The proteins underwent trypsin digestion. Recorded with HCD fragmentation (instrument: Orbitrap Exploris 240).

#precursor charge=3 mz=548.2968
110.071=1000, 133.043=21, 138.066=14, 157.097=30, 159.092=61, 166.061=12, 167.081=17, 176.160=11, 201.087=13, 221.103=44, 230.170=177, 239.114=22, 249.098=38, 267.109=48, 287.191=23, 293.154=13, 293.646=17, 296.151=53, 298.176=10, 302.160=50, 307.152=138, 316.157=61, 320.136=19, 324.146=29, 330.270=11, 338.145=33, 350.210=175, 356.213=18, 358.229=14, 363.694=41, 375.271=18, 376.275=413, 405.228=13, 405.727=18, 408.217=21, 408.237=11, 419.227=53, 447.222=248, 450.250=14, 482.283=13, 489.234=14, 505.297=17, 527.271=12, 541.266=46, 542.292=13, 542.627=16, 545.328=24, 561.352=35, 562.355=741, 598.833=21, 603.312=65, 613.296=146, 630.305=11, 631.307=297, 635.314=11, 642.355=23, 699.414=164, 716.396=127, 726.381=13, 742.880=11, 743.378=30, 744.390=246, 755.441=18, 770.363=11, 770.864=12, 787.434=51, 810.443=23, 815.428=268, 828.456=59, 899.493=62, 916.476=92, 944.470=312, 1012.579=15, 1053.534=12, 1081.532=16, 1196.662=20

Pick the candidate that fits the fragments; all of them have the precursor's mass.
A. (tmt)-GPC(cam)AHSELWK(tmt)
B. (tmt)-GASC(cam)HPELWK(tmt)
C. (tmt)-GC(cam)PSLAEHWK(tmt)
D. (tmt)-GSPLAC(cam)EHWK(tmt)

C, namely (tmt)-GC(cam)PSLAEHWK(tmt).

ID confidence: confident, 99%
Marked peaks:
* 110.071 = Imm-H
* 133.043 = Imm-C(cam)
* 159.092 = Imm-W
* 201.087 = int(AE)
* 230.170 = whole tag
* 239.114 = int(EH-CO)
* 249.098 = int(EH-H2O)
* 267.109 = int(EH)
* 287.191 = b1
* 296.151 = int(HW-CO)
* 298.176 = int(PSL)
* 320.136 = int(AEH-H2O)
* 324.146 = int(HW)
* 338.145 = int(AEH)
* 350.210 = y3(2+)
* 376.275 = y1
* 405.727 = y4-H2O(2+)
* 419.227 = a2
* 447.222 = b2
* 450.250 = y5(2+)
* 541.266 = b8(2+)
* 542.292 = precursor-H2O(3+)
* 542.627 = precursor-NH3(3+)
* 545.328 = y2-NH3
* 562.355 = y2
* 598.833 = y8(2+)
* 603.312 = a4
* 613.296 = b4-H2O
* 631.307 = b4
* 635.314 = int(PSLAEH)
* 699.414 = y3
* 716.396 = a5
* 726.381 = b5-H2O
* 744.390 = b5
* 787.434 = a6
* 810.443 = y4-H2O
* 815.428 = b6
* 828.456 = y4
* 899.493 = y5
* 916.476 = a7
* 944.470 = b7
* 1012.579 = y6
* 1053.534 = a8
* 1081.532 = b8
* 1196.662 = y8